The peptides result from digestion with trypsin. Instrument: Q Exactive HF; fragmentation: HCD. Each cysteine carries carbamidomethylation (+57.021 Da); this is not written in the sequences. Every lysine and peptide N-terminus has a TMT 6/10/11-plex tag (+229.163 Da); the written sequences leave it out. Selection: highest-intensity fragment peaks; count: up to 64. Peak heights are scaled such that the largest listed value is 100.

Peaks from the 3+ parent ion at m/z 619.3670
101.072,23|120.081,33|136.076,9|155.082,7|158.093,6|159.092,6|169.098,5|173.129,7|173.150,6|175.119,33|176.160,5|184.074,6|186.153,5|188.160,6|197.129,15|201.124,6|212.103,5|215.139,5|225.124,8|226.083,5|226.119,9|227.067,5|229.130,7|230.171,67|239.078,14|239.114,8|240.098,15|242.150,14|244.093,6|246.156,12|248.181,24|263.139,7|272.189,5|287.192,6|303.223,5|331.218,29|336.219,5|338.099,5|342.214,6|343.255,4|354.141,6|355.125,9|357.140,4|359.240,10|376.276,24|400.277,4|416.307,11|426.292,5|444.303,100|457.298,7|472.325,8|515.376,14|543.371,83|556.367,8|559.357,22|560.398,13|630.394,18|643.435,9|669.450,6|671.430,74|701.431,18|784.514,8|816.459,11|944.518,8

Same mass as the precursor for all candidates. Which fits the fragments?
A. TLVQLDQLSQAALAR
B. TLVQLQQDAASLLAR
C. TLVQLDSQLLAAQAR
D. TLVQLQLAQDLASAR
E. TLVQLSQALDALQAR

The answer is B.

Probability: 0.99
Peak annotations:
mz,ion
101.072,Imm-Q
158.093,y(1)-NH3
173.129,internal SL-CO
175.119,y(1)
201.124,internal SL
229.130,y(2)-NH3
230.171,intact tag
242.150,internal QL
244.093,internal QD
246.156,y(2)
303.223,a(1)
331.218,b(1)
342.214,y(3)-NH3
359.240,y(3)
416.307,a(2)
426.292,b(2)-H2O
444.303,b(2)
472.325,y(4)
515.376,a(3)
543.371,b(3)
559.357,y(5)
630.394,y(6)
643.435,a(4)
671.430,b(4)
701.431,y(7)
784.514,b(5)
816.459,y(8)
944.518,y(9)